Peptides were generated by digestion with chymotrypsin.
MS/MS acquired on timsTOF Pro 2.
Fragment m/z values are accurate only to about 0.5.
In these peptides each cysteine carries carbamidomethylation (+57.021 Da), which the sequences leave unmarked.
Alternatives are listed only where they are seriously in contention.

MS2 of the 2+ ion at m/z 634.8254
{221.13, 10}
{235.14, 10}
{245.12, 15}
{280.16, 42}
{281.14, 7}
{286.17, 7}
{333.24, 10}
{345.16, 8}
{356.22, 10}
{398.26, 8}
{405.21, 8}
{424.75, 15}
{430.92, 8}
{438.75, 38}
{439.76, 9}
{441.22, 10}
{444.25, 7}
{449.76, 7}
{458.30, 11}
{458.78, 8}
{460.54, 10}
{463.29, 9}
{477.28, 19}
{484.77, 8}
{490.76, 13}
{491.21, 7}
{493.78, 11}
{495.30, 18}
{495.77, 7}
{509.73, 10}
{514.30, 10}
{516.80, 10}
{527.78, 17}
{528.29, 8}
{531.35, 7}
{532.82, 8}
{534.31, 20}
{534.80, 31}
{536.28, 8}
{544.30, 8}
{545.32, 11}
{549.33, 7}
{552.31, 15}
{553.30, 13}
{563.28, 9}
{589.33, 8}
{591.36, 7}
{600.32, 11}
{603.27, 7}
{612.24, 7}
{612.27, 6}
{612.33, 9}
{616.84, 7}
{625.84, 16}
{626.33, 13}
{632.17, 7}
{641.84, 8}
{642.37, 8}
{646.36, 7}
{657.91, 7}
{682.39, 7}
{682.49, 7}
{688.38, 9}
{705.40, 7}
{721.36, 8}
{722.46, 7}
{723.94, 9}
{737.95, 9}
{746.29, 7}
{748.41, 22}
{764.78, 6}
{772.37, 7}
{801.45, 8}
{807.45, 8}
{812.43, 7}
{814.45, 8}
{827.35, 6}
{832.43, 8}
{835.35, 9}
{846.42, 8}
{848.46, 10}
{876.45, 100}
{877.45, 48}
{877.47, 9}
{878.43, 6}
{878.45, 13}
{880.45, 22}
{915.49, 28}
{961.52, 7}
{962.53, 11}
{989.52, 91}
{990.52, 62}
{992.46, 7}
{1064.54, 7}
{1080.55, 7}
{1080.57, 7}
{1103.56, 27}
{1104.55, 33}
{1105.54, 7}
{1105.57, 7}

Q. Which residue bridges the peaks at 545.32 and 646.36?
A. A gap of 101.04 fits threonine (T), residue mass 101.05.

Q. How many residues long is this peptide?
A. 11 amino acid residues.

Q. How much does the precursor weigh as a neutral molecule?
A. (m/z − 1.00728) × 2 = 1267.636 Da.

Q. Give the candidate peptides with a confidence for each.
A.
- STTVRTTEINF, 99%

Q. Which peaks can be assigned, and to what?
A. y2 +NF (280.16), y7 (880.45), y9 +TV (1080.55), y10++ +T (591.36), b5 (545.32), b6 +T (646.36), b8 +TE (876.45), b8++ (438.75), b9 +I (989.52), b10 +N (1103.56), y8-NH3 (962.53), b5-NH3 (528.29), a8 (848.46), precursor-H2O++ (625.84), b8 iso1 (877.45), b9 iso1 (990.52)

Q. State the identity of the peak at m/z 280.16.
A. m/z 280.16: y2, the last 2 residues (NF), charge 1+.

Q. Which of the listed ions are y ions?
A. y2, y7, y9 and y10.

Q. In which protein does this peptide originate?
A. Cellular retinoic acid-binding protein 2 (CRABP2, P29373), residues 56 to 66; the same sequence is also encoded elsewhere (other genes: 1).